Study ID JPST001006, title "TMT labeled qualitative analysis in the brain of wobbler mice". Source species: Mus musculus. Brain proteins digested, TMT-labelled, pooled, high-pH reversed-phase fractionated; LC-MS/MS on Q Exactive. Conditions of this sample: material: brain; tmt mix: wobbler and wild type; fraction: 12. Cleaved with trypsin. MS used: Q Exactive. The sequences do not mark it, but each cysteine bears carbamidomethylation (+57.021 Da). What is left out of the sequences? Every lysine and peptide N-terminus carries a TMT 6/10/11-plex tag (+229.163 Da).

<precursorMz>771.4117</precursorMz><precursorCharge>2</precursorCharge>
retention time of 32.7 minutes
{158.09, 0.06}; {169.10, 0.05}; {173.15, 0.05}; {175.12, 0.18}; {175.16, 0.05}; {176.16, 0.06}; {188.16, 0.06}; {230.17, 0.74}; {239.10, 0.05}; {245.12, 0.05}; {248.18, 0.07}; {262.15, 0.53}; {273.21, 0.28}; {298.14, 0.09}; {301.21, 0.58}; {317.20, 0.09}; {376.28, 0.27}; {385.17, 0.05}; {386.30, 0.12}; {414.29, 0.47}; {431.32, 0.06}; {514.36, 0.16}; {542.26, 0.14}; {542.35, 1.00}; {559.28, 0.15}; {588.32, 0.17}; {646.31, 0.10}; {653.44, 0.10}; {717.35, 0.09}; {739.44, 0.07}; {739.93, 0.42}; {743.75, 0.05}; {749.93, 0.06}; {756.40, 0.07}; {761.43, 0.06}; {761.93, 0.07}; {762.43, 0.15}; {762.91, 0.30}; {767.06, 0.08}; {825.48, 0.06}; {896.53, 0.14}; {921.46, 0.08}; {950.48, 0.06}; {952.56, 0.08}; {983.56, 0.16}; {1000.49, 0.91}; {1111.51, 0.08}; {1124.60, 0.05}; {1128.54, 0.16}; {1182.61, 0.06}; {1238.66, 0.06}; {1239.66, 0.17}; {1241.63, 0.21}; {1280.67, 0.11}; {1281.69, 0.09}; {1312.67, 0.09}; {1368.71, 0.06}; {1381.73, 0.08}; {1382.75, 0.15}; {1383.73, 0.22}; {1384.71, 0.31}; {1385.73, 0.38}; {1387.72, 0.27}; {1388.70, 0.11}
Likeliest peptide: ALQPWASPAESR (prob. 0.99)
Elemental formula: C66[13C]4H109N18[15N]O20
Monoisotopic mass: 1540.8201 Da
Matched intensity: 60%
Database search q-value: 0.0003
Taxon: Mus musculus
Measured neutral mass: 1540.809 Da
Identified fragments: {"y1 +R": 175.12, "y2 +S": 262.15, "y5 +PAE": 559.28, "y6 +S": 646.31, "y7 +A": 717.35, "y9 +PW": 1000.49, "y10 +Q": 1128.54, "y11 +L": 1241.63, "b1 +A": 301.21, "b2 +L": 414.29, "b3 +Q": 542.35, "b5 +PW": 825.48, "b6 +A": 896.53, "b7 +S": 983.56, "y1-NH3": 158.09, "y2-NH3": 245.12, "y5-NH3": 542.26, "y10-NH3": 1111.51, "a1": 273.21, "a2": 386.30, "a3": 514.36, "p-NH3 2+": 762.91, "PA internal": 169.10, "PAE internal": 298.14, "SPAE internal": 385.17, "cleaved tag": 230.17}